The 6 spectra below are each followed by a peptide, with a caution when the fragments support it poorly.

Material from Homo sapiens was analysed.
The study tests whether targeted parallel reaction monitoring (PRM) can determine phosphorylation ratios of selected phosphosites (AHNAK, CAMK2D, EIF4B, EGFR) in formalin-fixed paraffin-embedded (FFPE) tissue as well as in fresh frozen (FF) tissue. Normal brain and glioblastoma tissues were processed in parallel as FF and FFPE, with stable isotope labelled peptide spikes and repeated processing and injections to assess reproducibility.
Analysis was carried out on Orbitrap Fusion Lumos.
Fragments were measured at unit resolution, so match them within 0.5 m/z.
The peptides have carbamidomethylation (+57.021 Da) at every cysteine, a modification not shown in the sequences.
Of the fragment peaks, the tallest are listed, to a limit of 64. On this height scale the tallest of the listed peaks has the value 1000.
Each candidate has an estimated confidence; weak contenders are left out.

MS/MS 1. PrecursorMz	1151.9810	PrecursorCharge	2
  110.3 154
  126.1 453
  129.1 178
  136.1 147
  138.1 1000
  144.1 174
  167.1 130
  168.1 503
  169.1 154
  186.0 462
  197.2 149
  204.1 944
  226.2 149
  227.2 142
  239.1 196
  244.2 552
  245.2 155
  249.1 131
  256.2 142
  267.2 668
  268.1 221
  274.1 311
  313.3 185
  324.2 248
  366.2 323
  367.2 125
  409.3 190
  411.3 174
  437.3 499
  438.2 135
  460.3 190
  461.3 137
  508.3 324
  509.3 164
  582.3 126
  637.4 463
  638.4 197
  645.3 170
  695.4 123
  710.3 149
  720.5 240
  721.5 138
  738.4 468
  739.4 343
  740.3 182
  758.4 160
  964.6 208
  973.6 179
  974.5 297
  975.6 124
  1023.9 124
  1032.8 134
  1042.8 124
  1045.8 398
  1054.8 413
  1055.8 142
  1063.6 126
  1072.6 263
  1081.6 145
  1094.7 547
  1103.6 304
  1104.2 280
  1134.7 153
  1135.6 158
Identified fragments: 244.2 y2 +PK, 411.3 y3 +S[Phospho], 645.3 y5 +SF, 758.4 y6 +L, 974.5 y8 +ES, 267.2 b2 +HE, 324.2 b3 +G, 437.3 b4 +L, 508.3 b5 +A, 637.4 b6 +E, 738.4 b7 +T, 964.6 b9 +PE, 129.1 y1-H2O, 226.2 y2-H2O, 313.3 y3-H3PO4, 460.3 y4-H3PO4, 973.6 y9-H3PO4, 249.1 b2-H2O, 720.5 b7-H2O, 1134.7 b11-H3PO4, 409.3 a4, 438.2 b4 isotope, 638.4 b6 isotope, 721.5 b7-H2O isotope, 975.6 y8 isotope
Top hit: HEGLAETPETS[Phospho]PESLSFS[Phospho]PK
ID confidence: 60%
Next best: HEGLAETPET[Phospho]SPESLSFS[Phospho]PK 20%; HEGLAETPETSPES[Phospho]LSFS[Phospho]PK 15%
Positional isomers that this scan does not fully resolve.
Protein: Ankyrin-2 (ANK2, Q01484)

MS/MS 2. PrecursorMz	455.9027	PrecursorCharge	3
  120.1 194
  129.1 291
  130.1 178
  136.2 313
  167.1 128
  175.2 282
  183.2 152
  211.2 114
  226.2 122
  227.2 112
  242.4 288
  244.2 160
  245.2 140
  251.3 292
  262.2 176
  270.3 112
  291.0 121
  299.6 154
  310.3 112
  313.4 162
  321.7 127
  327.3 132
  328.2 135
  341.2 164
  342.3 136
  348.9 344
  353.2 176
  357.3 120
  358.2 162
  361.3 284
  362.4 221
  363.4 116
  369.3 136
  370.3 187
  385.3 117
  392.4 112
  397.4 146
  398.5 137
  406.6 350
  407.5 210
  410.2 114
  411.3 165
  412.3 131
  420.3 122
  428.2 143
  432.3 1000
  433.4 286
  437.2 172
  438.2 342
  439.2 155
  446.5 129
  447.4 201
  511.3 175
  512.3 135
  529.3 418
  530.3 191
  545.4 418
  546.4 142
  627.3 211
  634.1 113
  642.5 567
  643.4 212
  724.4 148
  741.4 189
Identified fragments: 175.2 y1 +R, 262.2 y2 +S, 361.3 y3 +V, 432.3 y4 +A, 545.4 y5 +L, 642.5 y6 +P, 370.3 y7 2+ +P, 627.3 b5, 724.4 b6 +P, 411.3 b7 2+ +P, 244.2 y2-H2O, 529.3 b5-H3PO4, 120.1 immonium F, 433.4 y4 isotope, 546.4 y5 isotope, 643.4 y6 isotope
Top hit: KFSS[Phospho]PPPLAVSR
ID confidence: 90%
Next best: KFS[Phospho]SPPPLAVSR 5%
Positional isomers that this scan does not fully resolve.
Share of listed intensity explained: 37% | Protein: Ras-specific guanine nucleotide-releasing factor 2 (RASGRF2, O14827) | Order not shown by the fragments: K1-P5

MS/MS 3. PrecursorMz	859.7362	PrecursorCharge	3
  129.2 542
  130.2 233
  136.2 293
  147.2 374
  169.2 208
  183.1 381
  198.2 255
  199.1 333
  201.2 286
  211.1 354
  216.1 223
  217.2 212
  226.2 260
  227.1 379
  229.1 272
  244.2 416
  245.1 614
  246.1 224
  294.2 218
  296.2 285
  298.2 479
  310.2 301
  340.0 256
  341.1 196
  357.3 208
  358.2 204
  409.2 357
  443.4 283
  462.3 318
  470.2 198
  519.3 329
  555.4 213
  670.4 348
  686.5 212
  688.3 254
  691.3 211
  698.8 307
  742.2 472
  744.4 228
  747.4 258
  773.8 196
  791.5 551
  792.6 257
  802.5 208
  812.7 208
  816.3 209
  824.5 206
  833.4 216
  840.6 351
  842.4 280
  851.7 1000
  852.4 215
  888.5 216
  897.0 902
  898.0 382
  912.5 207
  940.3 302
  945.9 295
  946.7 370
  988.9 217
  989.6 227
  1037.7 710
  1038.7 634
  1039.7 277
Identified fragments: 147.2 y1 +K, 294.2 y2 +F, 183.1 y3 2+ +A, 462.3 y4 +P, 1037.7 y9, 519.3 y9 2+, 747.4 y13 2+, 840.6 y15 2+ +VS, 988.9 y18 2+ +SPL, 245.1 b2 +ED, 688.3 b6, 129.2 y1-H2O, 227.1 b2-H2O, 897.0 y16 2+ or b17-H3PO4 2+, 940.3 y8 or y18-H3PO4 2+
Top hit: EDLDQSPLVSSSDS[Phospho]PPRPQPAFK
ID confidence: 70%
Next best: EDLDQSPLVSS[Phospho]SDSPPRPQPAFK 10%; EDLDQSPLVSSS[Phospho]DSPPRPQPAFK 10%
Positional isomers that this scan does not fully resolve.
Protein: Reticulon-4 (RTN4, Q9NQC3)

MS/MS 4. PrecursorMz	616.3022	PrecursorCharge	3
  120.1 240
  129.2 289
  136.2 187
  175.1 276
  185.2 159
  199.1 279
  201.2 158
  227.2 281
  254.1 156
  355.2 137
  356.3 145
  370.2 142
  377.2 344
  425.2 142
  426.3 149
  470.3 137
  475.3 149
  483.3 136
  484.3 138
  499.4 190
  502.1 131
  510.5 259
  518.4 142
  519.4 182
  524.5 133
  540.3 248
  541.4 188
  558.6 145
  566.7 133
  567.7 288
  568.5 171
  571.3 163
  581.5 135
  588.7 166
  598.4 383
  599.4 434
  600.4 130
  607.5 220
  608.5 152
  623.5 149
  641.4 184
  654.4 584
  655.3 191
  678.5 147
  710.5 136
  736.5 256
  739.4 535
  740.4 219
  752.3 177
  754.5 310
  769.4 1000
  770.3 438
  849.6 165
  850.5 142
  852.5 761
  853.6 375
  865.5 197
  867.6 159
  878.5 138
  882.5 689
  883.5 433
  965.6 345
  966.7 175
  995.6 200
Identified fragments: 175.1 y1 +R, 377.2 y3 +SD, 540.3 y4 +Y, 654.4 y5 +N, 769.4 y6 +D, 882.5 y7 +L, 995.6 y8 +L, 739.4 b7, 370.2 b7 2+, 852.5 b8 +L, 965.6 b9 +L, 483.3 b9 2+, 752.3 y6-NH3, 865.5 y7-NH3, 641.4 b7-H3PO4, 867.6 b9-H3PO4, 136.2 immonium Y, 655.3 y5 isotope, 740.4 b7 isotope, 770.3 y6 isotope, 853.6 b8 isotope, 883.5 y7 isotope, 966.7 b9 isotope
Top hit: KVTS[Phospho]SGVLLLDNYSDR
ID confidence: 40%
Next best: KVTSS[Phospho]GVLLLDNYSDR 35%; KVT[Phospho]SSGVLLLDNYSDR 20%
Positional isomers that this scan does not fully resolve.

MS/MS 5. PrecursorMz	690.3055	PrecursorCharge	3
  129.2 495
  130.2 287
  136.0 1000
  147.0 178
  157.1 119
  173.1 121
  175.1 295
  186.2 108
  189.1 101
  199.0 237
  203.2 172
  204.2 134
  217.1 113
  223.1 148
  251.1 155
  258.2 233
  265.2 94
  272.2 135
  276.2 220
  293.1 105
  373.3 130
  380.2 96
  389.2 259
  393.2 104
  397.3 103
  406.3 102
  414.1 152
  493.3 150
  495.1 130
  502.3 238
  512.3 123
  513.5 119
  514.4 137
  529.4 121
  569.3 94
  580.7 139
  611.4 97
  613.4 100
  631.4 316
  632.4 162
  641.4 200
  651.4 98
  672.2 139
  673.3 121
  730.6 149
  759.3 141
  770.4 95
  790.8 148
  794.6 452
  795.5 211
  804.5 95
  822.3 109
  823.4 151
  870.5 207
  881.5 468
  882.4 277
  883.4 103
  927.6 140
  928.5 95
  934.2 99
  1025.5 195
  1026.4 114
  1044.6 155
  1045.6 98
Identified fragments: 276.2 y2 +EK, 389.2 y3 +I, 502.3 y4 +I, 631.4 y5 +E, 794.6 y6 +Y, 881.5 y7 +S, 1044.6 y8 +Y, 934.2 y15 2+, 203.2 b2 +TT, 512.3 b4 +KT[Phospho], 1025.5 b9, 129.2 y1-H2O, 258.2 y2-H2O, 613.4 y5-H2O, 136.0 immonium Y, 632.4 y5 isotope, 795.5 y6 isotope, 882.4 y7 isotope, 1026.4 b9 isotope, 1045.6 y8 isotope
Top hit: TTKT[Phospho]PEDGDYSYEIIEK
ID confidence: 75%
Next best: TT[Phospho]KTPEDGDYSYEIIEK 15%; T[Phospho]TKTPEDGDYSYEIIEK 10%
Positional isomers that this scan does not fully resolve.
Protein: Microtubule-associated protein 1B (MAP1B, P46821)

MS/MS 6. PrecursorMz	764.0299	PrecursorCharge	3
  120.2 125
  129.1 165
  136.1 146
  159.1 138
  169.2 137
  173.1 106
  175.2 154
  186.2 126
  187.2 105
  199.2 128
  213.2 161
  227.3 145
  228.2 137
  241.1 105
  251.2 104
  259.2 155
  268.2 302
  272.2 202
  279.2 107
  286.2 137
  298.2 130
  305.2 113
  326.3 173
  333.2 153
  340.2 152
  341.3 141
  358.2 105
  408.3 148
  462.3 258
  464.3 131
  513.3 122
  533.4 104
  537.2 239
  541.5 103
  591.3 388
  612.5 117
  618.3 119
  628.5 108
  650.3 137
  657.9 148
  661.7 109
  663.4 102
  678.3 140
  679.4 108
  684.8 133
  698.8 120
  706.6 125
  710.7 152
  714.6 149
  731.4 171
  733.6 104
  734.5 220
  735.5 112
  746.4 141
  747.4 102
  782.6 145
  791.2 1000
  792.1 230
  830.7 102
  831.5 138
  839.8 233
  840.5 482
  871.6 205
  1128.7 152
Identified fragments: 175.2 y1 +R, 462.3 y4 +ASE, 734.5 y7 +SAN, 871.6 y8 +H, 173.1 b2 +AT, 286.2 b3 +L, 612.5 b6 +LNV, 710.7 b13 2+, 628.5 y12-H3PO4 2+, 268.2 b3-H2O, 661.7 b13-H3PO4 2+, 513.3 b5 or b10 2+, 791.2 y15-H3PO4 2+ or y14 2+, 735.5 y7 isotope
Top hit: ATLLNVPDLSDS[Phospho]IHSANASER
ID confidence: 55%
Next best: ATLLNVPDLS[Phospho]DSIHSANASER 45%
Positional isomers that this scan does not fully resolve.
Protein: Tight junction protein 1 (TJP1, Q07157)